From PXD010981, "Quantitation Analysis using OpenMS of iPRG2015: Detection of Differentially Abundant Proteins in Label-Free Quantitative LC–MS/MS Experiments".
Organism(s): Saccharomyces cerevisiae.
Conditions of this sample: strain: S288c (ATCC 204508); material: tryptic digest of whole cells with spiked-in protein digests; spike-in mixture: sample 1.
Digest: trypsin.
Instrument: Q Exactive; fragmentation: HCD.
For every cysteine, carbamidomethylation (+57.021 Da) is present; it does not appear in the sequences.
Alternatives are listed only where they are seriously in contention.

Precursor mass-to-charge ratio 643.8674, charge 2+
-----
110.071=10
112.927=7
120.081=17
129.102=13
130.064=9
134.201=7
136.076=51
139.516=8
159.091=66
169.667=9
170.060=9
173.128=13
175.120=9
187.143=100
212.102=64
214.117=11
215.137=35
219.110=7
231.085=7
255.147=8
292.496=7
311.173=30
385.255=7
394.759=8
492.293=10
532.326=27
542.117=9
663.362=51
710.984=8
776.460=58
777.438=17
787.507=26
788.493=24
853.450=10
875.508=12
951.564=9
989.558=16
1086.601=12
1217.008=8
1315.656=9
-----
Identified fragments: 175.120 y1 +R | 385.255 y3 +LP | 532.326 y4 +F | 663.362 y5 +M | 776.460 y6 +I | 875.508 y7 +V | 989.558 y8 +N | 1086.601 y9 +P | 255.147 y2-NH3 | 173.128 a2 | 311.173 internal-PNV | 120.081 Imm-F
Sequence: LSPNVIMFLPR
Confidence: 0.99
Competing matches: none found
Modified residues: none | Formula: C60H99N15O14S | Monoisotopic mass: 1285.7217 Da | Mass error: -1.1 ppm | Share of listed intensity explained: 32% | Backbone bonds with an ion: 8 of 10 | Source protein: Trimethylguanosine synthase (TGS1, Q12052) | Residues: 210-220 | Precursor neutral mass: 1285.720 Da